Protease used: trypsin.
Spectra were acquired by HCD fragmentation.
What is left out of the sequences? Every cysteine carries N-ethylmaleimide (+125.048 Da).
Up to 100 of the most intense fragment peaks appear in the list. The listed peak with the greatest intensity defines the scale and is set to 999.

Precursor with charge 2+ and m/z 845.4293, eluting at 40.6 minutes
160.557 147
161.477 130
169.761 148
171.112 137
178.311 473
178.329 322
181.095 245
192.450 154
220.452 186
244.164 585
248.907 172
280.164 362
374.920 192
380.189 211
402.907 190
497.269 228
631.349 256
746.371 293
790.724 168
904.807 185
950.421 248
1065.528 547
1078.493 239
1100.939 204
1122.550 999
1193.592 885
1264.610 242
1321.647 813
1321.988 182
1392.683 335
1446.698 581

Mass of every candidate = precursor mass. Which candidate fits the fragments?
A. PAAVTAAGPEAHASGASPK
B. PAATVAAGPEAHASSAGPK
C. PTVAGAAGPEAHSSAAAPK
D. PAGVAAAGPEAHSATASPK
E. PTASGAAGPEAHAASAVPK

Answer: C
Match counts for b and y ions: 2 for A, 2 for B, 11 for C, 2 for D and 3 for E.

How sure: almost certain
Identified fragments: [(171.112, "a2"), (181.095, "b2-H2O"), (244.164, "y2"), (280.164, "b3-H2O"), (497.269, "b6"), (631.349, "y7"), (746.371, "y17++"), (1065.528, "y11"), (1122.550, "y12"), (1193.592, "y13"), (1264.610, "y14"), (1321.647, "y15"), (1392.683, "y16"), (1446.698, "b17")]